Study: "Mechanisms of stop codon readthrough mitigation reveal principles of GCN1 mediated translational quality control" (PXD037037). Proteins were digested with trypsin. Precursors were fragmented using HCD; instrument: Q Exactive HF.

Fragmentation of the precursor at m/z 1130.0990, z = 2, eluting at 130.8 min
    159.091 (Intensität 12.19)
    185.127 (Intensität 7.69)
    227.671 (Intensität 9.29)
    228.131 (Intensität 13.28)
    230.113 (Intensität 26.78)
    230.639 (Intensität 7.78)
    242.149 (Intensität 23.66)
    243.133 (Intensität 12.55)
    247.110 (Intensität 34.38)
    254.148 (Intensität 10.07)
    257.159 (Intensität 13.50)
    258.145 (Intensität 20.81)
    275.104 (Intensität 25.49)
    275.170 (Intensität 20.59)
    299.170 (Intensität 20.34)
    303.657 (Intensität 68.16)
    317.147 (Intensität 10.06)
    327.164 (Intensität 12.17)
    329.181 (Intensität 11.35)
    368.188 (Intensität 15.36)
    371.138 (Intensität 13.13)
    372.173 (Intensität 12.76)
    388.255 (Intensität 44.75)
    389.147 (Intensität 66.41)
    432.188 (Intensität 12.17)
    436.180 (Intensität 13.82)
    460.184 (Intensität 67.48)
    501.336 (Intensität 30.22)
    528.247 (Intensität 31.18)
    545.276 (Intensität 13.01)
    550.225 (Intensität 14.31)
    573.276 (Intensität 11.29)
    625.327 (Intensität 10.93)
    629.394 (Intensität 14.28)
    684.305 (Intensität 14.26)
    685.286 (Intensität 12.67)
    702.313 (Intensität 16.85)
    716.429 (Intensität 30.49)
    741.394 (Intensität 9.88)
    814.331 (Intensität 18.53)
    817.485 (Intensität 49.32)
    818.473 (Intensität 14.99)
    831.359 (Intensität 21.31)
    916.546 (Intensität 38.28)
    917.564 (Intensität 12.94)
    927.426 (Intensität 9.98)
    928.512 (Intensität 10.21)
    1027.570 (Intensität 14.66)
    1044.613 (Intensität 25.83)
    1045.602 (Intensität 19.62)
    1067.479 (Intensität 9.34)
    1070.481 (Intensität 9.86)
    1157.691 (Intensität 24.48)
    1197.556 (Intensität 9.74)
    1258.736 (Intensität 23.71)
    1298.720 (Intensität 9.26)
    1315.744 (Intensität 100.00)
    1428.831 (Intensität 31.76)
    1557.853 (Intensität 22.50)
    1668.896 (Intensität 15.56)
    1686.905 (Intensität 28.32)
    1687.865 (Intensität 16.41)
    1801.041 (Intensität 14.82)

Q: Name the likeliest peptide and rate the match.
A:
1. C[Carbamidomethyl]LN[Deamidated]ALEELGTLQVTSQILQK (fairly high)

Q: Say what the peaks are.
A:
ion	m/z
y2	275.17
y3	388.26
y4	501.34
y5	629.39
y6	716.43
y7	817.49
y8	916.55
y9	1044.61
y10	1157.69
y11	1258.74
y12	1315.74
y13	1428.83
y15	1686.91
b3	389.15
b4	460.18
b5	573.28
b6	702.31
b7	831.36
y2-H2O	257.16
y2-NH3	258.15
y9-NH3	1027.57
y12-NH3	1298.72
y15-H2O	1668.90
b3-H2O	371.14
b6-H2O	684.31
b6-NH3	685.29
b7-NH3	814.33
b8-NH3	927.43
a4	432.19
a5	545.28
int. AL	185.13
int. LQ	242.15
int. LE	243.13
int. TSQ	317.15
int. QVT	329.18
int. LEE	372.17

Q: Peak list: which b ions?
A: b3, b4, b5, b6 and b7.